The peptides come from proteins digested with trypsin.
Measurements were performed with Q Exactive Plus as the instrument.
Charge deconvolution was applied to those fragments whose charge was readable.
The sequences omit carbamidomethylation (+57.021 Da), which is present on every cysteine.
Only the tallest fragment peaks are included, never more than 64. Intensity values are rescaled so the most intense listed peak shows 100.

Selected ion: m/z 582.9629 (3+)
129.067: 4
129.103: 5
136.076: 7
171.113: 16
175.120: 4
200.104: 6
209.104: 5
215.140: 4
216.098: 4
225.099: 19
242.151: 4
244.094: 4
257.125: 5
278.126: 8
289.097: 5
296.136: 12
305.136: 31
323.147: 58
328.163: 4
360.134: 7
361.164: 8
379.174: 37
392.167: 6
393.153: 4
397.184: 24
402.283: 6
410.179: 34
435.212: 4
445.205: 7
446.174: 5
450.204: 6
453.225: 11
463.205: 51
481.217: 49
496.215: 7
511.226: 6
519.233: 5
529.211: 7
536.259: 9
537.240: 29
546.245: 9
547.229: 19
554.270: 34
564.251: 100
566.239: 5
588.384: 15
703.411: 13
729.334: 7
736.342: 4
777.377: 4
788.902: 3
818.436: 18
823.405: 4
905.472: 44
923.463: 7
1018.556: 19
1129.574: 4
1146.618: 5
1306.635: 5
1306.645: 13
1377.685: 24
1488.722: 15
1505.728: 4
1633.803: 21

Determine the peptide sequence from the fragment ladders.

The precursor ion at m/z 582.9629 carries charge 3+, so its neutral mass is 1745.867 Da.

Starting from water plus a proton (19.018), the y series reads from the C-terminus:
y ion 402.283: +383.265 = unidentified residues
y ion 588.384: +186.101 = maybe S + V; order not shown
y ion 703.411: +115.027 = D
y ion 818.436: +115.025 = D
y ion 905.472: +87.036 = S
y ion 1018.556: +113.084 = L/I
y ion 1146.618: +128.062 = Q
y ion 1306.645: +160.027 = C(+57.02)
y ion 1377.685: +71.040 = A
y ion 1633.803: +256.118 = possibly Q + Q
Going from the last y ion to the whole peptide (MH+): 113.07 = L/I

With a proton (1.007) as the starting point, the b ladder from the N-terminus reads:
b2 171.113: +170.106 = maybe A + V, or G + L/I; order not shown
b3 242.151: +71.038 = A
b ion 729.334: +487.183 = unidentified residues

Between the cleavages of b 171.113 and y 1633.803, by the precursor mass: 57.03 = G
Between the cleavages of b 242.151 and y 1377.685, by the precursor mass: 128.05 = Q

These singly charged ions give only part of the sequence: LGAQACQLSDD[186.101 Da][383.265 Da]. L stands for leucine or isoleucine, which have the same mass.

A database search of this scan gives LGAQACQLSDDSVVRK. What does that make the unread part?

186.101: SV, 186.100 by calculation
383.265: VRK, 383.264 by calculation
The whole peptide comes to 1745.873 Da, against 1745.867 measured.

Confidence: firm
Explained peaks: 129.103 [y1-H2O], 171.113 [b2], 242.151 [b3], 257.125 [int(GAQ)], 328.163 [int(GAQA)], 360.134 [int(QAC)], 402.283 [y3], 588.384 [y5], 703.411 [y6], 729.334 [b7], 818.436 [y7], 905.472 [y8], 1018.556 [y9], 1146.618 [y10], 1306.645 [y11], 1377.685 [y12], 1488.722 [y13-NH3], 1633.803 [y15]